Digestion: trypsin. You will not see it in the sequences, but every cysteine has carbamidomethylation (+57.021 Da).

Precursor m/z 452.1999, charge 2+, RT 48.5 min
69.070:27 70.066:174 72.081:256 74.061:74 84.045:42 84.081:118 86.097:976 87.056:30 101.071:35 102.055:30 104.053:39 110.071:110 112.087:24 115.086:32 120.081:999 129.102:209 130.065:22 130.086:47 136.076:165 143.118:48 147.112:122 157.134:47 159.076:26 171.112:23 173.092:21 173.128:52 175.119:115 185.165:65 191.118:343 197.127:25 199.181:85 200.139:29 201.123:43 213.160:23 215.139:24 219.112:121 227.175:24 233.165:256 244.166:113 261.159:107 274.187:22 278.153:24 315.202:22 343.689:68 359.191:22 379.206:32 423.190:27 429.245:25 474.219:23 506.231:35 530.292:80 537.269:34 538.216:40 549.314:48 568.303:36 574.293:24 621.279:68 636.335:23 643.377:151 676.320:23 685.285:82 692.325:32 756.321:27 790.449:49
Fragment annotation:
147.112 y1
423.190 y3
538.216 y4
685.285 y5
756.321 y6
219.112 b2
129.102 y1-H2O
130.086 y1-NH3
359.191 y3-CH4SO
474.219 y4-CH4SO
692.325 y6-CH4SO
191.118 a2
84.045 immonium E-H2O
84.081 immonium K-NH3
102.055 immonium E
104.053 immonium M
120.081 immonium F
First choice: FAFDM(ox)EK
Assignment confidence: 99%
Competing matches: nothing close
Calculated monoisotopic mass: 902.3844 Da
Error: +0.9 ppm
Explained intensity: 38%
Cleavages seen: 5 of 6
Order not shown by the fragments: M5-E6